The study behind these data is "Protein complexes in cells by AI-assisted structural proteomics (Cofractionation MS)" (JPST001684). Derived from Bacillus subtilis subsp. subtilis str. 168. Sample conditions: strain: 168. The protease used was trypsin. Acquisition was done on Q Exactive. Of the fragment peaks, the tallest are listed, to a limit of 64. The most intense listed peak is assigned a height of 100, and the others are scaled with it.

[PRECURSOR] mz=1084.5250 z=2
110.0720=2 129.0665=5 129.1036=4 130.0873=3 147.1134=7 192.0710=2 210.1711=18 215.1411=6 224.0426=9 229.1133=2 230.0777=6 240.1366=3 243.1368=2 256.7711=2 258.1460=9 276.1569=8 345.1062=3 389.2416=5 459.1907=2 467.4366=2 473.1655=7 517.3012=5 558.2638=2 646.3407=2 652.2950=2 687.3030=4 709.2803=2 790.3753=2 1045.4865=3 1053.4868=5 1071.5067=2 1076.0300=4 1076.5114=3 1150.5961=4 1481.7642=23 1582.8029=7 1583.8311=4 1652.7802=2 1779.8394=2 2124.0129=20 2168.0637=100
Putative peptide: GANDDITPAYALNALEQIEK, carrying a sodium ion in place of a proton (+21.982 Da) at an undetermined site
Conf.: 40%
Fragment ions: 147.1134 = y1, 276.1569 = y2, 389.2416 = y3, 517.3012 = y4, 1481.7642 = y13, 129.0665 = b2, 473.1655 = b5, 687.3030 = b7, 1779.8394 = b17, 129.1036 = y1-H2O, 130.0873 = y1-NH3, 258.1460 = y2-H2O, 1076.0300 = parent-NH3^2+, 2168.0637 = parent, 345.1062 = internal-NDD